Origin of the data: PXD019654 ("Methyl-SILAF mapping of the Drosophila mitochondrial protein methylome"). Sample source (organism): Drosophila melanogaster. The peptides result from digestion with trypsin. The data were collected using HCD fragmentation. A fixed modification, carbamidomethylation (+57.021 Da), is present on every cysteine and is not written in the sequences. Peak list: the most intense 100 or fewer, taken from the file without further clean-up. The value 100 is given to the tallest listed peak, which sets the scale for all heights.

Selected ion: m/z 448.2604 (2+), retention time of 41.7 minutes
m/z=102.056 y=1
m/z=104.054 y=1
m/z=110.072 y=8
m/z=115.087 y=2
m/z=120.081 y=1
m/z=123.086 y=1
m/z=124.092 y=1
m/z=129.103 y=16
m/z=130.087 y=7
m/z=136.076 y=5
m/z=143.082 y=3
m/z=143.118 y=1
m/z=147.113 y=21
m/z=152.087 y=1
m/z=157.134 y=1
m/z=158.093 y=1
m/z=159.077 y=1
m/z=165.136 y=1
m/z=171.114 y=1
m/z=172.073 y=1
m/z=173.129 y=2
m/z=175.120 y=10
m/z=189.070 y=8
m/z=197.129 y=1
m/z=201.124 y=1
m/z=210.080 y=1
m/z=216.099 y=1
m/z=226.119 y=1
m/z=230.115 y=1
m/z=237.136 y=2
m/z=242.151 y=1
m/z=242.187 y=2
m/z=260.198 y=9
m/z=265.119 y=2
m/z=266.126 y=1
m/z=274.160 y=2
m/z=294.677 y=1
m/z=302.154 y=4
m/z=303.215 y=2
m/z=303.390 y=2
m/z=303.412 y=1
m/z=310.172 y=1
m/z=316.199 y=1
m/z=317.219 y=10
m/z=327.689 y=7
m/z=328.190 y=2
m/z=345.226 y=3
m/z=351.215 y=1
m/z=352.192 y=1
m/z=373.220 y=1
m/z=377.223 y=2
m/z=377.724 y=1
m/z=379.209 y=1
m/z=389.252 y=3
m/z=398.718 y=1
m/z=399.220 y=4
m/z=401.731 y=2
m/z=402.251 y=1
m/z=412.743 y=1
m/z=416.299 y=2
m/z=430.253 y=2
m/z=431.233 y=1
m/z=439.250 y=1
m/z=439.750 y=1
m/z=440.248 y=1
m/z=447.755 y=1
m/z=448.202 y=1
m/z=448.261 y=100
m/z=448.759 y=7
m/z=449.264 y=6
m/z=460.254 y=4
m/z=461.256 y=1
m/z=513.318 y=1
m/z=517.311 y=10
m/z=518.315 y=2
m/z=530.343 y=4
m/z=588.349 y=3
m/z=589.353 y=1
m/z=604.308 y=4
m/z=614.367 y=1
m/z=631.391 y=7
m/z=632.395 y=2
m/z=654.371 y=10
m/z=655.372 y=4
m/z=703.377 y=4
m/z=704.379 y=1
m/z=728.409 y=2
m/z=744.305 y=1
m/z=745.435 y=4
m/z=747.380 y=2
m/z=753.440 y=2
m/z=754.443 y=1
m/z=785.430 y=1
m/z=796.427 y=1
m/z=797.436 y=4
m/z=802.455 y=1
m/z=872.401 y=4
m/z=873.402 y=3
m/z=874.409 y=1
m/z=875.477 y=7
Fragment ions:
175.120	y1 +R
389.252	y3 +LT
517.311	y4 +Q
654.371	y5 +H
327.689	y5 2+
753.440	y6 +V
377.223	y6 2+
412.743	y7 2+ +A
143.082	b2 +AA
242.151	b3 +V
379.209	b4 +H
158.093	y1-NH3
115.087	a2
351.215	a4
439.750	precursor-NH3 2+
448.261	precursor 2+
110.072	immonium H
328.190	y5 2+ 13C
377.724	y6 2+ 13C
440.248	precursor-NH3 2+ 13C
448.759	precursor 2+ 13C
449.264	precursor 2+ 13C2
518.315	y4 13C
655.372	y5 13C
754.443	y6 13C
Match: AAVHQLTR (99%)
Modified residues: none; Molecular formula: C38H66N14O11; Bond coverage: 6 of 7; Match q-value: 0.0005; Species: Drosophila melanogaster; Observed mass: 894.506 Da; Order not fixed by the main ion series: L6-T7